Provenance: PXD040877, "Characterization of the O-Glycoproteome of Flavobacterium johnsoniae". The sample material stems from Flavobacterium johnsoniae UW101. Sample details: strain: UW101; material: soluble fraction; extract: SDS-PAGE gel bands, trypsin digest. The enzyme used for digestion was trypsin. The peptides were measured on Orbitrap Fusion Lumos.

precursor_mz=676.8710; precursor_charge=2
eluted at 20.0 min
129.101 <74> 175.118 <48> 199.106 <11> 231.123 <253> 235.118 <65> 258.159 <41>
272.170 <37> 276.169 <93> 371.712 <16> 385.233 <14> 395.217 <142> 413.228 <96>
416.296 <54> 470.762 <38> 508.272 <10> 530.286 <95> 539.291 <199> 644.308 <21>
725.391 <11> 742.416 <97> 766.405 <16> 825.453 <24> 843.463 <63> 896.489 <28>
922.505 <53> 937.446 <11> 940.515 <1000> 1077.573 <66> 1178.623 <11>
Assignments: 175.118 y1 +R | 416.296 y3 +IK | 742.416 y6 +PND | 371.712 y6(2+) | 843.463 y7 +T | 940.515 y8 +P | 470.762 y8(2+) | 1077.573 y9 +H | 539.291 y9(2+) | 276.169 b2 +FK | 413.228 b3 +H | 937.446 b8 | 1178.623 b10 +IK | 725.391 y6-NH3 | 825.453 y7-H2O | 922.505 y8-H2O | 530.286 y9-H2O(2+) | 258.159 b2-H2O | 395.217 b3-H2O | 385.233 a3 | 199.106 PT internal | 235.118 HP internal
Peptide candidates:
1. FKHPTPNDIKR (99%)
Chemical formula: C61H97N19O16 | Error: -6.4 ppm | Intensity explained: 84% | Organism: Flavobacterium johnsoniae | Precursor neutral mass: 1351.727 Da